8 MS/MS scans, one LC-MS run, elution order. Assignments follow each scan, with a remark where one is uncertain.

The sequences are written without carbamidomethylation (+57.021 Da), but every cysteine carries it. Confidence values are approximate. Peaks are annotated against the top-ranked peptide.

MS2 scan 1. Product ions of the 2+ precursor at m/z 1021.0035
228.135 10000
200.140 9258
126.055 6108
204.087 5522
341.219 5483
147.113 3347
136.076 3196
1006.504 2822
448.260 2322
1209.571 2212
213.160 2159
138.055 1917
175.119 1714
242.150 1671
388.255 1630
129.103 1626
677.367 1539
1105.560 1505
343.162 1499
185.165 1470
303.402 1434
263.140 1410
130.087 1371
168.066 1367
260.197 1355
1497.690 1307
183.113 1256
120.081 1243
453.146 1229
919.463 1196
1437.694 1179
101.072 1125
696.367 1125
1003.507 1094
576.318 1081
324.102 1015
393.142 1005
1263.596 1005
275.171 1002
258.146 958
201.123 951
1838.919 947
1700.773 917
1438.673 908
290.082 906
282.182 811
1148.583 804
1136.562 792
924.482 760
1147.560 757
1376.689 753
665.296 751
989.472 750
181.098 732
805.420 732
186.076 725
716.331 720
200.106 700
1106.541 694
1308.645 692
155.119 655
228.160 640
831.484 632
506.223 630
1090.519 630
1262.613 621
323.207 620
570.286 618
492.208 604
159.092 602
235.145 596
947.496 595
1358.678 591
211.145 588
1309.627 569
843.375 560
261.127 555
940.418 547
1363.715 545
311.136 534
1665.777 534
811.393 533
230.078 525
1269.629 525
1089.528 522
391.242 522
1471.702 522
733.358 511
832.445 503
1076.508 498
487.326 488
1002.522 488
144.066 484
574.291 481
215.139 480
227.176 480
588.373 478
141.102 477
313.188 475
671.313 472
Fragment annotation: [(228.135, "b2+"), (200.140, "a2+"), (341.219, "b3+"), (147.113, "y1+"), (136.076, "imm Y"), (448.260, "y4+"), (1209.571, "y9+"), (129.103, "y1-H2O+"), (677.367, "y6+"), (343.162, "int IND"), (130.087, "y1-NH3+"), (260.197, "y2+"), (919.463, "y8+"), (101.072, "imm Q"), (576.318, "y5+"), (393.142, "int NDY"), (1700.773, "y13+"), (805.420, "y7+"), (716.331, "b6-NH3+"), (1308.645, "y10+"), (506.223, "int INDY"), (323.207, "b3-H2O+"), (570.286, "b5+"), (492.208, "int NDYV"), (391.242, "y3+"), (1471.702, "y11+"), (733.358, "b6+")]
Peptide matches:
#1 NLINDYVS[HexNAc]NQTQGMIK | 45%
#2 NLINDYVSN[HexNAc]QTQGMIK | 25%

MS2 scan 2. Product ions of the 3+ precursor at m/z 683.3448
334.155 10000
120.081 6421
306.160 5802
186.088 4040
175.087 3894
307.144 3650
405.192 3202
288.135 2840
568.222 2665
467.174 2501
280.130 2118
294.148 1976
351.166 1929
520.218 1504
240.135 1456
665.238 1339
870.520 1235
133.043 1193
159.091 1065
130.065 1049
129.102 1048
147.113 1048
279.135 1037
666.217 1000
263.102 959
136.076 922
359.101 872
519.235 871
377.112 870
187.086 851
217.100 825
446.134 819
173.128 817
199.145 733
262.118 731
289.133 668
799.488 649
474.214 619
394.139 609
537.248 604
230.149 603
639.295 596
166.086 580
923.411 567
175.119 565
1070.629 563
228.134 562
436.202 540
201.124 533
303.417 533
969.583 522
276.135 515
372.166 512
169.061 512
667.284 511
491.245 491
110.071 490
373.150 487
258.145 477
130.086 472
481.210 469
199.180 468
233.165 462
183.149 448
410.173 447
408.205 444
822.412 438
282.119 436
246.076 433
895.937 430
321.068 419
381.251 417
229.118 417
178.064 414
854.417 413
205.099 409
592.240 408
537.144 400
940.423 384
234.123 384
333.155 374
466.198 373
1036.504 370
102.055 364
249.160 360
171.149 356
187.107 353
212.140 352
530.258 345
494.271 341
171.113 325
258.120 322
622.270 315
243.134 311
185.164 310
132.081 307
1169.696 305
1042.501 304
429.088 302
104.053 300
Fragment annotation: [(120.081, "imm F"), (294.148, "y2+"), (240.135, "b3-H2O+"), (129.102, "y1-H2O+"), (147.113, "y1+"), (230.149, "a3+"), (923.411, "y8+"), (110.071, "imm H"), (258.145, "b3+"), (130.086, "y1-NH3+"), (410.173, "y7-NH3++"), (822.412, "y15++"), (895.937, "y16++"), (466.198, "y4+"), (1036.504, "y9+"), (102.055, "imm E"), (530.258, "y5-CH4SO+"), (104.053, "imm M")]
Peptide matches:
#1 GSIFNLGSHVLSLEQGN[Deamidated]M[Oxidation]K | 45%

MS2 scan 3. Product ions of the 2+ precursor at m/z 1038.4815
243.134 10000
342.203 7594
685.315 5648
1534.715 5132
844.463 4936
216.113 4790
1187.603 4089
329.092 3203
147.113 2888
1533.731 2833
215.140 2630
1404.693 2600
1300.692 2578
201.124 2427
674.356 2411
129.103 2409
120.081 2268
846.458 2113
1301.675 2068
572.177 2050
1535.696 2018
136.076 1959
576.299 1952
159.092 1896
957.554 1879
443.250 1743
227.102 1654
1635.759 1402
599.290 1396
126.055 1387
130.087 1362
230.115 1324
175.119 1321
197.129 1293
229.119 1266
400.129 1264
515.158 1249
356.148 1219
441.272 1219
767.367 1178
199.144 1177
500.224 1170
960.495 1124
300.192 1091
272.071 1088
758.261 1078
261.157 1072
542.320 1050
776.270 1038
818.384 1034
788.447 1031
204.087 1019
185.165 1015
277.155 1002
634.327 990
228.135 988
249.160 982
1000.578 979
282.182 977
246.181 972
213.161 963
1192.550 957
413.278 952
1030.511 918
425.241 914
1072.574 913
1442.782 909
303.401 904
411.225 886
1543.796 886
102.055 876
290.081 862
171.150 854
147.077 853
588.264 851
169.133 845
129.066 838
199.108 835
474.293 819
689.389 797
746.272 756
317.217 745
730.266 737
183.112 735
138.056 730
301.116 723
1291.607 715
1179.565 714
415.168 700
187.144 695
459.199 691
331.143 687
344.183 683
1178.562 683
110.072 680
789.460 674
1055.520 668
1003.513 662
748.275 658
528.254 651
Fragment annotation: [(844.463, "y7+"), (1187.603, "y10+"), (329.092, "b3-H2O+"), (147.113, "y1+"), (1300.692, "y11+"), (129.103, "y1-H2O+"), (572.177, "b6-H2O+"), (159.092, "imm W"), (957.554, "y8+"), (599.290, "int PLCEV"), (130.087, "y1-NH3+"), (400.129, "b4-H2O+"), (515.158, "b5-H2O+"), (272.071, "b2-H2O+"), (758.261, "b7-H2O+"), (776.270, "b7+"), (634.327, "y5+"), (246.181, "y2+"), (1072.574, "y9+"), (1543.796, "y13+"), (102.055, "a1+"), (290.081, "b2+"), (474.293, "y4+"), (301.116, "int GADG"), (748.275, "a7+")]
Peptide matches:
#1 ECGADGWIN[Deamidated]DIPLCEVVK | 99%
Elemental formula: C89H138N22O31S2
Error: +7.0 ppm
Intensity explained: 27%
Backbone bonds with an ion: 11 of 17

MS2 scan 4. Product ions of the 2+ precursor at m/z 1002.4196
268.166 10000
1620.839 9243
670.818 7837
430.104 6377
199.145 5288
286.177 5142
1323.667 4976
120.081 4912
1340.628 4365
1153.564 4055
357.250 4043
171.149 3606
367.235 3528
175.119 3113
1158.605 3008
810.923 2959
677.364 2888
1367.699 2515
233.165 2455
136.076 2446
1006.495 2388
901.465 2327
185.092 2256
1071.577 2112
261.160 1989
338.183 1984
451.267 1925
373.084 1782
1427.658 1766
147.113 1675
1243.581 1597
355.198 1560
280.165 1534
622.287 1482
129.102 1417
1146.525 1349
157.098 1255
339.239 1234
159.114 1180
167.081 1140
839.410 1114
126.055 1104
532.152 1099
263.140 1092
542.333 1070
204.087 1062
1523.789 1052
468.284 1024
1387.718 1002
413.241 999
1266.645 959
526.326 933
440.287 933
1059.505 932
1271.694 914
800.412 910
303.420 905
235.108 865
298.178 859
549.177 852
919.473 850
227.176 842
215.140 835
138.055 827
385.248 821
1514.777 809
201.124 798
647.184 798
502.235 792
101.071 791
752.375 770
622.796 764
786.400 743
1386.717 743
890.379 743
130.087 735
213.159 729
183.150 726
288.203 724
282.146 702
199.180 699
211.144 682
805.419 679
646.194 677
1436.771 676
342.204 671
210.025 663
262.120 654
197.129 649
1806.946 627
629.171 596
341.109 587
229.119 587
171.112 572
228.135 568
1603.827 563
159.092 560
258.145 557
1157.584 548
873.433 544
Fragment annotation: [(670.818, "y11++"), (430.104, "b4+"), (120.081, "imm F"), (1340.628, "y11+"), (175.119, "y1+"), (136.076, "imm Y"), (451.267, "y3+"), (373.084, "b3+"), (1427.658, "y12+"), (1243.581, "y10+"), (622.287, "y10++"), (1146.525, "y9+"), (839.410, "y6+"), (647.184, "b6-NH3+"), (752.375, "y5+"), (288.203, "y2+"), (282.146, "int SPP"), (646.194, "b6-H2O+"), (159.092, "imm W")]
Peptide matches:
#1 CDN[Ammonia-loss]GFSPPSGYSWDYLR | 75%

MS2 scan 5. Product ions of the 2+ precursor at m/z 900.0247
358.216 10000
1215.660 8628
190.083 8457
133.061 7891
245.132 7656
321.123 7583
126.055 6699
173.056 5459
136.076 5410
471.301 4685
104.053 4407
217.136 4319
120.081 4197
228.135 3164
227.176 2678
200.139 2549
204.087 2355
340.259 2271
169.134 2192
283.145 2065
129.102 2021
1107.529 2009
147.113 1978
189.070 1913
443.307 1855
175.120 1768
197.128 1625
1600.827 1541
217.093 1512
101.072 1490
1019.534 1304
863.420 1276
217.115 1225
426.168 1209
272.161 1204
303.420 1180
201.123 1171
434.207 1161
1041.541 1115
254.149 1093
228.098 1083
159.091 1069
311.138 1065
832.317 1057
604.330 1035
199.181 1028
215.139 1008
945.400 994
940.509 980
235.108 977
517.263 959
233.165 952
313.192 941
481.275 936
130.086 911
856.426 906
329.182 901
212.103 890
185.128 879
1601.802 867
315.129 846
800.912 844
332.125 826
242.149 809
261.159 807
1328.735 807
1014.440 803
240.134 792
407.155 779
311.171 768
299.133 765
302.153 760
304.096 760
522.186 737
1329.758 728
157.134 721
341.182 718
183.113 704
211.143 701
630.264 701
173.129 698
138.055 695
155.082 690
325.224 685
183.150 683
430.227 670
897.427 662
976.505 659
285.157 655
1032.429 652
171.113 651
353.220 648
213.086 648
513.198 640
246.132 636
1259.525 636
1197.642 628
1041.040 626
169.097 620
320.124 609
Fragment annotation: [(358.216, "b3+"), (1215.660, "y12+"), (245.132, "b2+"), (471.301, "b4+"), (104.053, "imm M"), (217.136, "a2+"), (340.259, "int IIL"), (129.102, "y1-H2O+"), (147.113, "y1+"), (443.307, "a4+"), (101.072, "imm Q"), (1019.534, "y10+"), (254.149, "int PVG"), (604.330, "y5+"), (130.086, "y1-NH3+"), (329.182, "int SQI"), (1328.735, "y13+"), (311.171, "int SQI-H2O"), (1197.642, "y12-H2O+")]
Peptide matches:
#1 MIILLPVGTASVSQIEK | 90%
Elemental formula: C81H143N19O24S
Error: +4.1 ppm
Intensity explained: 31%
Backbone bonds with an ion: 7 of 16

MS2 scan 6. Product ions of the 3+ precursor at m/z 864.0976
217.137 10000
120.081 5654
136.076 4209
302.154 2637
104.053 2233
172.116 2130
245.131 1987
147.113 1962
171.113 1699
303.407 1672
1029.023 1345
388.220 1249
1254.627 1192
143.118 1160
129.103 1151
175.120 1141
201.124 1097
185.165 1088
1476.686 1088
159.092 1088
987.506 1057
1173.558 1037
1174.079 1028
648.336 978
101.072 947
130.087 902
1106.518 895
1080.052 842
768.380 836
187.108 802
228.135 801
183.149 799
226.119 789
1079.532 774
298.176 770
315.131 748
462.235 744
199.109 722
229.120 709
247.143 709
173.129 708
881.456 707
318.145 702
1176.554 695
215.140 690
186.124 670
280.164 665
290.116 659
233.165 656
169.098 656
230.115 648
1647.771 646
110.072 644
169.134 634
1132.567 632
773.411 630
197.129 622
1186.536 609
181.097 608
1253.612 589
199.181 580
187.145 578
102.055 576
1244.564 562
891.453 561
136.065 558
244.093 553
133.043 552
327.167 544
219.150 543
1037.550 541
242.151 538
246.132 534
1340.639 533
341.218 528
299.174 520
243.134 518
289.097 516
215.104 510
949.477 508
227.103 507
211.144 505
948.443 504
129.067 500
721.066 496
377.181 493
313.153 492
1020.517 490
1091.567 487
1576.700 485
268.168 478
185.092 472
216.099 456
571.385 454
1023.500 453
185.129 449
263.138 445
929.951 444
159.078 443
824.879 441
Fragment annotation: [(217.137, "a2+"), (136.076, "imm Y"), (302.154, "b3+"), (104.053, "imm M"), (245.131, "b2+"), (147.113, "y1+"), (1029.023, "y17++"), (129.103, "y1-H2O+"), (1476.686, "y11+"), (159.092, "imm W"), (101.072, "imm Q"), (130.087, "y1-NH3+"), (1079.532, "y18++"), (298.176, "int PTV"), (462.235, "y3+"), (1176.554, "y9+"), (280.164, "int PTV-H2O"), (290.116, "int GMT"), (110.072, "imm H"), (102.055, "imm E"), (948.443, "y7+"), (1020.517, "y17-NH3++")]
Peptide matches:
#1 MIGMTPTVIAVHYLDQTEQWEK | 90%
Elemental formula: C116H180N28O35S2
Error: +3.9 ppm
Intensity explained: 38%
Backbone bonds with an ion: 9 of 21

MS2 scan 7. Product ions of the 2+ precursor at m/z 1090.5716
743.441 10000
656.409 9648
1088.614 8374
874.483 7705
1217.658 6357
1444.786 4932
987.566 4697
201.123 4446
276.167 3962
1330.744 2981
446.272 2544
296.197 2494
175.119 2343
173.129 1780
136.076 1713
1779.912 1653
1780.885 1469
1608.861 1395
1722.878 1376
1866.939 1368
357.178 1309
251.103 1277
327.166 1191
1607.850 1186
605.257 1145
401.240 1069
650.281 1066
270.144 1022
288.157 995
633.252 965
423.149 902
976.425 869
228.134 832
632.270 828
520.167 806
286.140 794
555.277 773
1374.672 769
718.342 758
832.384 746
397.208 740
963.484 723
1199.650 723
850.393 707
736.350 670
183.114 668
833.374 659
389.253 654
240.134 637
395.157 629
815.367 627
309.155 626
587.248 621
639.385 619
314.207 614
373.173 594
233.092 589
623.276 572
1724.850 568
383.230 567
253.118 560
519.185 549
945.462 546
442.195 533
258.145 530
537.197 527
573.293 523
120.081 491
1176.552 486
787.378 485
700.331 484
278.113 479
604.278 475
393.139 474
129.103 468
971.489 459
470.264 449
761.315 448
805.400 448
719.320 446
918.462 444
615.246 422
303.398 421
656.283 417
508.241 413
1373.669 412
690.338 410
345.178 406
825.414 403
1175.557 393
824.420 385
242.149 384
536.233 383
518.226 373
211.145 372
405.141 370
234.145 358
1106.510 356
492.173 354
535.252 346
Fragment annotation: [(743.441, "y7+"), (656.409, "y6+"), (1088.614, "y10+"), (874.483, "y8+"), (1217.658, "y11+"), (1444.786, "y13+"), (987.566, "y9+"), (201.123, "b2+"), (276.167, "y2+"), (1330.744, "y12+"), (446.272, "y4+"), (296.197, "b3-H2O+"), (175.119, "y1+"), (173.129, "a2+"), (136.076, "imm Y"), (1779.912, "y16+"), (1608.861, "y14+ 13C"), (1722.878, "y15+"), (1866.939, "y17+"), (357.178, "int NLE"), (1607.850, "y14+"), (401.240, "b4+"), (270.144, "int SIS-H2O"), (288.157, "int SIS"), (423.149, "int SGN[Deamidated]Y"), (228.134, "int NL"), (555.277, "b6-H2O+"), (718.342, "b7-H2O+"), (832.384, "b8-H2O+"), (963.484, "b9+"), (1199.650, "y11-H2O+"), (850.393, "b8+"), (736.350, "b7+"), (183.114, "b2-H2O+"), (833.374, "b8-NH3+"), (389.253, "y3+"), (240.134, "int ISG-H2O"), (639.385, "y6-NH3+"), (314.207, "b3+"), (373.173, "int ISGN[Deamidated]"), (383.230, "b4-H2O+"), (945.462, "b9-H2O+"), (258.145, "int ISG"), (573.293, "b6+"), (1176.552, "b11-NH3+"), (278.113, "int YN"), (393.139, "int N[Deamidated]YN"), (719.320, "b7-NH3+"), (345.178, "int SISG"), (1175.557, "b11-H2O+"), (211.145, "int PL")]
Peptide matches:
#1 LSISGN[Deamidated]YNLETLMSPLGITR | 99%
Elemental formula: C95H158N24O32S
Error: +4.2 ppm
Intensity explained: 78%
Backbone bonds with an ion: 17 of 19

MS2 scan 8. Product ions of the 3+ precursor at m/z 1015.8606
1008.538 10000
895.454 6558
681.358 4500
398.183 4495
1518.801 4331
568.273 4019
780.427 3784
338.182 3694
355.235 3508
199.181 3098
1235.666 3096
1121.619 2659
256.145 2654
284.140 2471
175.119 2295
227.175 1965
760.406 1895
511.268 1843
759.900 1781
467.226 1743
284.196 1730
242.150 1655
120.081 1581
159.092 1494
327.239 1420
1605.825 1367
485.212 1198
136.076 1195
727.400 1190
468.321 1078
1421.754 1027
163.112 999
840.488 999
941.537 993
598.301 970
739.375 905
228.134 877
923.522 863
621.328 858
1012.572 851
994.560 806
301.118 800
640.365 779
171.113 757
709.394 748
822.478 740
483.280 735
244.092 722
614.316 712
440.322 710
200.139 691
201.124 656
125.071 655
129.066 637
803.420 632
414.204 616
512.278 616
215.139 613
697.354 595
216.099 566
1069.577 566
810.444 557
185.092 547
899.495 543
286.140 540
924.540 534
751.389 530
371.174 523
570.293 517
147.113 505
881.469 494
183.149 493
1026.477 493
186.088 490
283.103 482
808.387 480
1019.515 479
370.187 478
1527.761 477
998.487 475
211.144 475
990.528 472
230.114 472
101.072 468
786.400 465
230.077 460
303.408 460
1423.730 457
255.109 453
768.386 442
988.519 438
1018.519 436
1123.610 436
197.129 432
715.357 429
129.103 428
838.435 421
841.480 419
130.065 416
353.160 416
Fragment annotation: [(1008.538, "y8+"), (895.454, "y7+"), (681.358, "y5+"), (398.183, "int PWN"), (1518.801, "y12+"), (568.273, "y4+"), (780.427, "y6+"), (338.182, "y2+"), (355.235, "b4+"), (199.181, "a2+"), (1235.666, "y10+"), (1121.619, "y9+"), (256.145, "int PW-CO"), (284.140, "int PW"), (175.119, "y1+"), (227.175, "b2+"), (760.406, "y12++ 13C"), (511.268, "int PWNI"), (759.900, "y12++"), (467.226, "y3+"), (284.196, "b3+"), (242.150, "int IGA"), (159.092, "imm W"), (327.239, "a4+"), (1605.825, "y13+"), (485.212, "int SPWN"), (136.076, "imm Y"), (727.400, "b8+"), (468.321, "b5+"), (1421.754, "y11+"), (840.488, "b9+"), (941.537, "b10+"), (739.375, "int PWNILD"), (228.134, "int NI"), (923.522, "b10-H2O+"), (1012.572, "b11+"), (994.560, "b11-H2O+"), (640.365, "b7+"), (171.113, "int IG"), (709.394, "b8-H2O+"), (822.478, "b9-H2O+"), (244.092, "int AGN[Deamidated]"), (440.322, "a5+"), (200.139, "int NI-CO"), (201.124, "int SL"), (129.066, "int GA"), (803.420, "y13++"), (215.139, "int LT"), (216.099, "int GAS"), (1069.577, "b12+"), (185.092, "int SP"), (286.140, "int LGD"), (751.389, "y12-NH3++"), (371.174, "int SPW"), (186.088, "int GAG"), (1527.761, "b18+"), (990.528, "y8-H2O+"), (230.114, "int TAG"), (101.072, "int GA-CO"), (230.077, "int GN[Deamidated]G"), (197.129, "int LT-H2O"), (353.160, "int SPW-H2O")]
Peptide matches:
#1 IIGALGDSLTAGN[Deamidated]GAGASPWNILDVLTEYR | 90%
Elemental formula: C135H213N35O45
Error: +4.8 ppm
Intensity explained: 83%
Backbone bonds with an ion: 23 of 29

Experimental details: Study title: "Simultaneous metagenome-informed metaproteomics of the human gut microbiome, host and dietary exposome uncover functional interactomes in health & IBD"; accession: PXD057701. The study covers Homo sapiens and Mus musculus. The enzyme used for digestion was trypsin. Fragmentation was done with HCD.